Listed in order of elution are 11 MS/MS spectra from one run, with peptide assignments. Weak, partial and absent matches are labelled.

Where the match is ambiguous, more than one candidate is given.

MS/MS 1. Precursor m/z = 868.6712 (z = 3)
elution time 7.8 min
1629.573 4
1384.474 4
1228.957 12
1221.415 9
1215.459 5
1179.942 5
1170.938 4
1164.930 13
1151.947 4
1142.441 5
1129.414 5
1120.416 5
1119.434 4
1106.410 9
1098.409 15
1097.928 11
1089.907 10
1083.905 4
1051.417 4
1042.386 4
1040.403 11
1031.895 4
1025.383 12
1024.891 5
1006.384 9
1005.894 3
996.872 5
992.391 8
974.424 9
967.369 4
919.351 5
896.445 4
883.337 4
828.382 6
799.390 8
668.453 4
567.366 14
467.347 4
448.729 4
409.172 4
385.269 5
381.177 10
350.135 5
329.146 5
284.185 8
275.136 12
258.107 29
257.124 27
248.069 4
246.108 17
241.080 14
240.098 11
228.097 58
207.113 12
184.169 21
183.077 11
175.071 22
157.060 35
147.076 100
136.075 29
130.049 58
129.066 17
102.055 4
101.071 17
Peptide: SSAYDDDDEDQHGGHPQGVSC[Carbamidomethyl]AQQ isolated at M+1 (90%)
Peak annotations: 101.071 (immonium Q), 102.055 (immonium E), 129.066 (y1-H2O), 130.049 (y1-NH3), 136.075 (immonium Y), 147.076 (y1), 157.060 (b2-H2O), 175.071 (b2), 228.097 (b3-H2O), 246.108 (b3), 248.069 (int SC[Carbamidomethyl]), 257.124 (y2-H2O), 258.107 (y2-NH3), 275.136 (y2), 329.146 (y3-NH3), 350.135 (int AYD), 381.177 (a4), 409.172 (b4), 974.424 (y9), 996.872 (b19-H2O²⁺), 1005.894 (b19²⁺), 1031.895 (y19-NH3²⁺), 1040.403 (y19²⁺), 1097.928 (y20²⁺), 1120.416 (b21-H2O²⁺), 1129.414 (b21²⁺), 1164.930 (b22²⁺), 1170.938 (y21-NH3²⁺), 1228.957 (b23²⁺), 1629.573 (b15)

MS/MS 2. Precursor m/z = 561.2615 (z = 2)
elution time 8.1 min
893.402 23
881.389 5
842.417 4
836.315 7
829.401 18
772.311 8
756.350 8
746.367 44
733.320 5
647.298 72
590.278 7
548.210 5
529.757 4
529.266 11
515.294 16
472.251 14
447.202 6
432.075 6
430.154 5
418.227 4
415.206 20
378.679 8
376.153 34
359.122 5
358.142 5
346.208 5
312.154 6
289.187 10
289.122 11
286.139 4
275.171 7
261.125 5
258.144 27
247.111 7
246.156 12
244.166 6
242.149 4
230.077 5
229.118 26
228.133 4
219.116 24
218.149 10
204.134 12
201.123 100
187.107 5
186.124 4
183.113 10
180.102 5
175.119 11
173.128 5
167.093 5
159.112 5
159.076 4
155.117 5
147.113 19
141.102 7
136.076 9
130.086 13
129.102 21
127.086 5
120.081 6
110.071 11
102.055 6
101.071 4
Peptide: DIM[Oxidation]VGD[Carbamidomethyl]EAAK (70%); or DIM[Oxidation]VGDE[Carbamidomethyl]AAK (5%); or anything else (25%)
Localization is not certain.
Peak annotations, assuming the first: 102.055 (immonium E), 129.102 (y1-H2O), 130.086 (y1-NH3), 147.113 (y1), 201.123 (a2), 218.149 (y2), 219.116 (int M[Oxidation]V-CO), 229.118 (b2), 230.077 (int GD[Carbamidomethyl]), 247.111 (int M[Oxidation]V), 261.125 (int IM[Oxidation]), 289.187 (y3), 312.154 (b3-CH4SO), 358.142 (b3-H2O), 359.122 (int GD[Carbamidomethyl]E), 376.153 (b3), 415.206 (y8-CH4SO²⁺), 418.227 (y4), 430.154 (int GD[Carbamidomethyl]EA), 447.202 (y8²⁺), 590.278 (y5), 647.298 (y6), 746.367 (y7), 829.401 (y8-CH4SO), 893.402 (y8)

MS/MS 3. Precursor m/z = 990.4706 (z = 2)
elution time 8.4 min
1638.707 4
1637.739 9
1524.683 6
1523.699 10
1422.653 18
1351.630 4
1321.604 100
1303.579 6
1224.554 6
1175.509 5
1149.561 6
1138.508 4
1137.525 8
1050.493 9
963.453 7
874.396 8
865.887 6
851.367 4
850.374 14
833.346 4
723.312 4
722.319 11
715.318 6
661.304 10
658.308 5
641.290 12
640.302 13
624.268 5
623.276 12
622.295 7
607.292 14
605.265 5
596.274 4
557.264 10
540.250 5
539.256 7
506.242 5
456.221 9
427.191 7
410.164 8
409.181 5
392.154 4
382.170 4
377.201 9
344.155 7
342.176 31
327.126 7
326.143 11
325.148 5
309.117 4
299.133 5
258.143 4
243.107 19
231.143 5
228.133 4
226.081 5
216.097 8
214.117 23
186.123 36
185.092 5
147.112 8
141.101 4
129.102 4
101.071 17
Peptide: NVQNTTPSSSIQDTETEK isolated at M+1 (90%)
Peak annotations: 101.071 (immonium Q), 129.102 (y1-H2O), 147.112 (y1), 185.092 (int PS), 186.123 (a2), 214.117 (b2), 216.097 (int NT), 228.133 (int VQ), 243.107 (int QN), 258.143 (y2-H2O), 325.148 (b3-NH3), 326.143 (int QNT-H2O), 342.176 (b3), 344.155 (int QNT), 377.201 (y3), 456.221 (b4), 506.242 (y4), 539.256 (b5-H2O), 557.264 (b5), 607.292 (y5), 640.302 (b6-H2O), 641.290 (b6-NH3), 658.308 (b6), 661.304 (y12²⁺), 722.319 (y6), 833.346 (y7-NH3), 850.374 (y7), 874.396 (y16-H2O²⁺), 963.453 (y8), 1050.493 (y9), 1137.525 (y10), 1224.554 (y11), 1303.579 (y12-H2O), 1321.604 (y12), 1422.653 (y13), 1523.699 (y14), 1637.739 (y15)

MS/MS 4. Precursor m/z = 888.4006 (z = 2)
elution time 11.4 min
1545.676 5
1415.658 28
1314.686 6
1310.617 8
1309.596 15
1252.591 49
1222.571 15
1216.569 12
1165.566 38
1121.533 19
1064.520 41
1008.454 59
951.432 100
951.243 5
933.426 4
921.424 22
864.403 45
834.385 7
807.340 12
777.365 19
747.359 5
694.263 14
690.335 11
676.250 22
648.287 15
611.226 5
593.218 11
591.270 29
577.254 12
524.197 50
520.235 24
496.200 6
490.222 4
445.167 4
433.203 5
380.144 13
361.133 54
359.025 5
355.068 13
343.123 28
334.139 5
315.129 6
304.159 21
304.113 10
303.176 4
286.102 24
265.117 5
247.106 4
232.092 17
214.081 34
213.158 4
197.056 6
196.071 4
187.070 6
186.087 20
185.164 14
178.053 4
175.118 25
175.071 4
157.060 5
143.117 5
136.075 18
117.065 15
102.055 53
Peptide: [Carbamidomethyl]-SSEYSTLSSSVASEER (70%); or anything else (30%)
Peak annotations: 102.055 (immonium E), 117.065 (a1), 136.075 (immonium Y), 157.060 (int SS-H2O), 175.071 (int SS), 175.118 (y1), 214.081 (b2-H2O), 232.092 (b2), 304.159 (y2), 343.123 (b3-H2O), 361.133 (b3), 380.144 (int SEY), 433.203 (y3), 496.200 (a4), 520.235 (y4), 524.197 (b4), 591.270 (y5), 593.218 (b5-H2O), 611.226 (b5), 690.335 (y6), 694.263 (b6-H2O), 777.365 (y7), 807.340 (b7-H2O), 864.403 (y8), 933.426 (y9-H2O), 951.432 (y9), 1064.520 (y10), 1165.566 (y11), 1252.591 (y12), 1415.658 (y13)

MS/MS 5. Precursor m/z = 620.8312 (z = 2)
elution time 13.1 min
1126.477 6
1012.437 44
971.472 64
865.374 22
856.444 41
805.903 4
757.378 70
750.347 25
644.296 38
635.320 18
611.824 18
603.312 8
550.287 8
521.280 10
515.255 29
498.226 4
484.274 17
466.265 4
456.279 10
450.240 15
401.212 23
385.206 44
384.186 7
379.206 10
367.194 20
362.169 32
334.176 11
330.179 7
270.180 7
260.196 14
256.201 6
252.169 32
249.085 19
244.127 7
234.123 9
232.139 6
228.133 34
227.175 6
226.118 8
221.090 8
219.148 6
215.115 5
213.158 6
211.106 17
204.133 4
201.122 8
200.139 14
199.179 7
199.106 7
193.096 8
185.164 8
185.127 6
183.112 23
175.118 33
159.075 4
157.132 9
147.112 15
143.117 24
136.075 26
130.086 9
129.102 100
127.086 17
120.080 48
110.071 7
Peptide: [Formyl]-IKDVLENPER (90%)
Peak annotations: 175.118 (y1), 252.169 (b2-H2O), 270.180 (b2), 367.194 (b3-H2O), 384.186 (y3-NH3), 385.206 (b3), 401.212 (y3), 456.279 (a4), 466.265 (b4-H2O), 484.274 (b4), 498.226 (y4-NH3), 515.255 (y4), 550.287 (y9²⁺), 611.824 (precursor-H2O²⁺), 644.296 (y5), 757.378 (y6), 856.444 (y7), 971.472 (y8)

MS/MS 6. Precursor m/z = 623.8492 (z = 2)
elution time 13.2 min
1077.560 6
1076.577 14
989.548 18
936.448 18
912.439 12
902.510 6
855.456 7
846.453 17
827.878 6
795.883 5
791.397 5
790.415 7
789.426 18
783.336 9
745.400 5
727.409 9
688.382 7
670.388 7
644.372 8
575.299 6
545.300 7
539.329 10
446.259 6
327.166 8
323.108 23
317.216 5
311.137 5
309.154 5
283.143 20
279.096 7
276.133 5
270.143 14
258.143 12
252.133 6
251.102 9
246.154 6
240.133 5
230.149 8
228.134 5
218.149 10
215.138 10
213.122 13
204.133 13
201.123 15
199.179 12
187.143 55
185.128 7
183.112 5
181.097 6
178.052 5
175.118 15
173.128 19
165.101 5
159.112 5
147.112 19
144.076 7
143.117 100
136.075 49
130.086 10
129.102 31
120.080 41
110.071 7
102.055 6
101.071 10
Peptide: none found

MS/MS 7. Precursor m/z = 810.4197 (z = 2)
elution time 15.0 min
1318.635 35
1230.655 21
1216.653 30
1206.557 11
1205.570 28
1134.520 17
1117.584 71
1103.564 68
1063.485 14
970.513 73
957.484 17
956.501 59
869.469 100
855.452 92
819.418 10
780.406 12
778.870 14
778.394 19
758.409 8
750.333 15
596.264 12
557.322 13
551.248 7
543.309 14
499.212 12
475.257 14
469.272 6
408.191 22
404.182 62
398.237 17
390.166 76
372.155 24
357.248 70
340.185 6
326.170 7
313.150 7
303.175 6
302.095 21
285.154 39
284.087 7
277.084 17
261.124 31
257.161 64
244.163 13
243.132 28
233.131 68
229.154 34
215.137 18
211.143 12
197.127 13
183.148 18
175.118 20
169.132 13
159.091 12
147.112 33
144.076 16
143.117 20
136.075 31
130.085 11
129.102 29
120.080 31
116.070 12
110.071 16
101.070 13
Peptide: LEM[Oxidation]IFTPSQGE[Methyl]PIK (55%); or anything else (45%)
Peak annotations: 101.070 (immonium Q), 120.080 (immonium F), 129.102 (y1-H2O), 130.085 (y1-NH3), 147.112 (y1), 215.137 (a2), 243.132 (b2), 313.150 (int PSQ), 326.170 (b3-CH4SO), 357.248 (y3), 372.155 (b3-H2O), 390.166 (b3), 408.191 (int M[Oxidation]IF), 557.322 (y5), 869.469 (y8), 970.513 (y9), 1117.584 (y10), 1230.655 (y11)

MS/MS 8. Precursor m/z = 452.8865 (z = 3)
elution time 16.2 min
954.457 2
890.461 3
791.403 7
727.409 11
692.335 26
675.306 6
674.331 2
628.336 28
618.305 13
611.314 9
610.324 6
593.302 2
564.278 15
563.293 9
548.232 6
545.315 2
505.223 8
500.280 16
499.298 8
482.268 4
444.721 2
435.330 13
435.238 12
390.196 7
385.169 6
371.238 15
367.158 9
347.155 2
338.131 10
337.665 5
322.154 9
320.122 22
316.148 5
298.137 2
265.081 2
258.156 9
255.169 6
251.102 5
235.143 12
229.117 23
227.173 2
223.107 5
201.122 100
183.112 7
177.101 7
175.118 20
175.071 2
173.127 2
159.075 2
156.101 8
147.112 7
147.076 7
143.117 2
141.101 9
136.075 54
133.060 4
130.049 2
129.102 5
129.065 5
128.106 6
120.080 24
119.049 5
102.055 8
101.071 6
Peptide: DISSYVQQ[Deamidated]IM[Oxidation]R (85%); or DISSYVQ[Deamidated]QIM[Oxidation]R (15%)
Localization is not certain.
Peak annotations, assuming the first: 101.071 (immonium Q), 136.075 (immonium Y), 147.076 (int SS-CO), 175.071 (int SS), 175.118 (y1), 201.122 (a2), 223.107 (int SY-CO), 229.117 (b2), 251.102 (int SY), 258.156 (y2-CH4SO), 298.137 (b3-H2O), 316.148 (b3), 320.122 (int SSY-H2O), 322.154 (y2), 338.131 (int SSY), 371.238 (y3-CH4SO), 385.169 (b4-H2O), 435.238 (y3), 500.280 (y4-CH4SO), 548.232 (b5-H2O), 564.278 (y4), 628.336 (y5-CH4SO), 675.306 (y5-NH3), 692.335 (y5), 727.409 (y6-CH4SO), 791.403 (y6), 890.461 (y7-CH4SO), 954.457 (y7)

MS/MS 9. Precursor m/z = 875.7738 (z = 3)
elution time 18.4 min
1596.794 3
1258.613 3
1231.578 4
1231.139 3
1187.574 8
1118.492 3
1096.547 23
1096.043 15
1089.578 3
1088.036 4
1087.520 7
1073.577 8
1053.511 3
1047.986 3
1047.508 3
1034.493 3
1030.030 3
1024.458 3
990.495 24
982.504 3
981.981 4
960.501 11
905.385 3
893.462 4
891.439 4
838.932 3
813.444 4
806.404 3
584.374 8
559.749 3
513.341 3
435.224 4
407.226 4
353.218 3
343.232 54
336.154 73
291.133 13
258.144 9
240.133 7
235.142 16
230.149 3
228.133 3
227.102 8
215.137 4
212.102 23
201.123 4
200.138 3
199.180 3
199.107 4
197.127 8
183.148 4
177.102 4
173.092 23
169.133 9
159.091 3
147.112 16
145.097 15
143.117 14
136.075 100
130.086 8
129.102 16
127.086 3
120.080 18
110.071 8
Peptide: TAYVPNPTWGNHN[Deamidated]VIFNDAGIPVK (55%); or TAYVPNPTWGN[Deamidated]HNVIFNDAGIPVK (40%)
Localization is not certain.
Peak annotations, assuming the first: 110.071 (immonium H), 120.080 (immonium F), 129.102 (y1-H2O), 130.086 (y1-NH3), 136.075 (immonium Y), 145.097 (a2), 147.112 (y1), 159.091 (immonium W), 169.133 (int VP-CO), 173.092 (b2), 197.127 (int VP), 199.107 (int PT), 212.102 (int PN), 336.154 (b3), 343.232 (y3), 407.226 (y8²⁺), 435.224 (b4), 513.341 (y5), 584.374 (y6), 813.444 (y8), 891.439 (y16²⁺), 960.501 (y9), 981.981 (y18-NH3²⁺), 990.495 (y18²⁺), 1047.508 (y19²⁺), 1047.986 (b19-H2O²⁺), 1087.520 (b10), 1096.043 (y20²⁺), 1096.547 (y20²⁺ 13C), 1231.578 (b23-NH3²⁺)

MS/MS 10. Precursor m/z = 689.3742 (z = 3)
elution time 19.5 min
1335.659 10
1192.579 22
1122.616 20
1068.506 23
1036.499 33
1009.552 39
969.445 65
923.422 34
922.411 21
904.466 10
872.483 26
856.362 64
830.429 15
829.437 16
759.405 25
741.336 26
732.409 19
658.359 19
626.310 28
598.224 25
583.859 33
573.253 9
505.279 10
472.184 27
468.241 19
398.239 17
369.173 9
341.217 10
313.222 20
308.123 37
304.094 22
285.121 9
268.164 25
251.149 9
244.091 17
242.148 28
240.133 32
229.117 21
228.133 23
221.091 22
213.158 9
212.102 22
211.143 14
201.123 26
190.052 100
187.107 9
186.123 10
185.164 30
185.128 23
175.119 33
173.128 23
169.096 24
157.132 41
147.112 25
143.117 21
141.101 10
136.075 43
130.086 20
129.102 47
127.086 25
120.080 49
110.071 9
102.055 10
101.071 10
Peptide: GSIDQTVEIIHITWVTPR isolated at M+1 (90%)
Peak annotations: 101.071 (immonium Q), 102.055 (immonium E), 110.071 (immonium H), 175.119 (y1), 228.133 (y4-NH3²⁺), 240.133 (b3-H2O), 505.279 (y8²⁺), 658.359 (y5), 732.409 (y12²⁺), 759.405 (y6), 872.483 (y7), 904.466 (y15²⁺), 1009.552 (y8), 1122.616 (y9)

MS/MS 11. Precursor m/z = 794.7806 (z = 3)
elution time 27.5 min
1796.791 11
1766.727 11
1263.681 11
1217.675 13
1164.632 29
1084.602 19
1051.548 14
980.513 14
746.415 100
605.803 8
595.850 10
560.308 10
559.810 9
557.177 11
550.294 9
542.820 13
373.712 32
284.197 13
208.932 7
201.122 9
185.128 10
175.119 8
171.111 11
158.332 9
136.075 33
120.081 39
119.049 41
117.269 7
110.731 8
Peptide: LGLVELVEHQVLAAYPVLFDR isolated at M+1 (90%)
Peak annotations: 120.081 (immonium F), 136.075 (immonium Y), 171.111 (b2), 175.119 (y1), 185.128 (int LA), 284.197 (b3), 373.712 (y6²⁺), 550.294 (y4), 559.810 (b10²⁺), 560.308 (b10²⁺ 13C), 746.415 (y6), 980.513 (y8), 1051.548 (y9), 1164.632 (y10), 1217.675 (b11)

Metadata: Organisms in this study: Dictyostelium discoideum and Salmonella enterica subsp. enterica serovar Typhimurium str. 14028S. The protease here was trypsin. Setup: Q Exactive, HCD.